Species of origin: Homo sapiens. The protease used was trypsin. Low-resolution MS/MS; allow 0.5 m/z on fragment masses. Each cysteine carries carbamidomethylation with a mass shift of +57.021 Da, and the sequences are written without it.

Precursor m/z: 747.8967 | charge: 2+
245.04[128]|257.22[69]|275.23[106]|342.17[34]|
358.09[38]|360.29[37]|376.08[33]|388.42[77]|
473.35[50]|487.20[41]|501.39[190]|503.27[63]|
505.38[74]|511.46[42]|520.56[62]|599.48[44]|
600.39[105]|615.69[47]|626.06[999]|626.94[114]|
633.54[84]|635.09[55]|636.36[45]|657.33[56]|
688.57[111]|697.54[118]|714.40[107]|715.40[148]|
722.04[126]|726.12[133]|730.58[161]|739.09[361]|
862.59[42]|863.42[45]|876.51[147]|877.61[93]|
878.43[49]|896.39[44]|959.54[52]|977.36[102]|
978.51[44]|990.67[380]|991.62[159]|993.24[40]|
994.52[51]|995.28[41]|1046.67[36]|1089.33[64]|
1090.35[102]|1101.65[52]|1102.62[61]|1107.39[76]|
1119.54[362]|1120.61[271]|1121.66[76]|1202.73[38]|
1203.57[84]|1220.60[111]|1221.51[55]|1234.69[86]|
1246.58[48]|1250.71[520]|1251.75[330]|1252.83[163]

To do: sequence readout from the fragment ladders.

With a charge of 2+, the precursor at m/z 747.8967 amounts to 1493.779 Da as a neutral molecule.

Reading the y ions from the C-terminus, with water plus a proton (19.018) as the start:
y2 275.23: +256.21 = a gap consistent with K/Q + K/Q
y3 388.42: +113.19 = L/I
y4 501.39: +112.97 = L/I
y5 600.39: +99.00 = V
y7 876.51: +276.12 = a gap consistent with E + F, or E + M(+15.99), or L/I + Y
y8 990.67: +114.16 = N
y9 1119.54: +128.87 = E
y10 1250.71: +131.17 = M
From the last y ion to the intact peptide (MH+): 244.08 = a gap consistent with D + E, or F + P, or L/I + M, or M(+15.99) + P

b fragments, read from the N-terminus, starting with one proton (1.007):
b2 245.04: +244.03 = a gap consistent with D + E, or F + P, or L/I + M, or M(+15.99) + P
b3 376.08: +131.04 = M
b4 505.38: +129.30 = E
b 994.52: +489.14 = a gap (residues unknown)
b 1107.39: +112.87 = L/I
b 1220.60: +113.21 = L/I
(MH+ - H2O) less the final b ion: 256.18 = a gap consistent with K/Q + K/Q

From these steps alone: {244.03}MEN{276.12}VLL{256.21}. I and L are not distinguished.

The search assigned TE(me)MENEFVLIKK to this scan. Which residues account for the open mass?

The gap of 244.03 is TE(me), calculated 244.106.
The gap of 276.12 is EF, calculated 276.111.
The gap of 256.21 is KK, calculated 256.190.
Peptide mass: 1493.780 Da (calculated).

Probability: 0.90
Labelled peaks: b2 at 245.04, y2-18 at 257.22, y2 at 275.23, b3-18 at 358.09, b3 at 376.08, y3 at 388.42, b4-18 at 487.20, y4 at 501.39, b4 at 505.38, y5 at 600.39, y10(2+) at 626.06, y11-18(2+) at 688.57, y11(2+) at 697.54, y6-17 at 730.58, parent-18(2+) at 739.09, y7 at 876.51, y7+i at 877.61, b8-17 at 977.36, b8-17+i at 978.51, y8 at 990.67, y8+i at 991.62, b8 at 994.52, b9-17 at 1090.35, y9-18 at 1101.65, y9-17 at 1102.62, b9 at 1107.39, y9 at 1119.54, y9+i at 1120.61, b10-18 at 1202.73, b10-17 at 1203.57, b10 at 1220.60, b10+i at 1221.51, y10 at 1250.71, y10+i at 1251.75